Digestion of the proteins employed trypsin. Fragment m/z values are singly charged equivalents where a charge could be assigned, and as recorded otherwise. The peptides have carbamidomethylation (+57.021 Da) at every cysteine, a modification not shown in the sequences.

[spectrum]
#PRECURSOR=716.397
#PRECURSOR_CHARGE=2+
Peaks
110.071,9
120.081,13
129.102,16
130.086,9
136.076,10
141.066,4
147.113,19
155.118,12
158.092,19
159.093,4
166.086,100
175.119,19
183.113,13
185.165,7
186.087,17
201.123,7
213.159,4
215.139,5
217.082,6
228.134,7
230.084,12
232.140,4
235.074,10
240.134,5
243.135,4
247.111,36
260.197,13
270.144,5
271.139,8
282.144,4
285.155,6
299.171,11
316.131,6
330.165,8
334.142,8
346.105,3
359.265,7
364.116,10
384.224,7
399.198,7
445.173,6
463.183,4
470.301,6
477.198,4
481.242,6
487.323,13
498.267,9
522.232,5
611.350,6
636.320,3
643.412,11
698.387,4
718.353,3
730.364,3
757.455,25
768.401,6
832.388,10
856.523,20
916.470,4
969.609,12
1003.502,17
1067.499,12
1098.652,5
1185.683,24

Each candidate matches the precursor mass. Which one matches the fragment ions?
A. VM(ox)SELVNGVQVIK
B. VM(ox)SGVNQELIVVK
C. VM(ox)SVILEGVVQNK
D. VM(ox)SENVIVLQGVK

VM(ox)SELVNGVQVIK, labeled A.

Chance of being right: 0.99
Explained peaks: y1 = 147.113, y2 = 260.197, y3 = 359.265, y4 = 487.323, y6 = 643.412, y7 = 757.455, y8 = 856.523, y9 = 969.609, y10 = 1098.652, y11 = 1185.683, b2 = 247.111, b3 = 334.142, b4 = 463.183, y1-H2O = 129.102, y1-NH3 = 130.086, y4-NH3 = 470.301, b2-CH4SO = 183.113, b3-CH4SO = 270.144, b3-H2O = 316.131, b4-H2O = 445.173, internal VNG = 271.139, internal GVQ = 285.155, internal SEL = 330.165, internal M(ox)SE-H2O = 346.105, internal M(ox)SE = 364.116, internal LVNG = 384.224, internal NGVQ = 399.198, internal M(ox)SEL = 477.198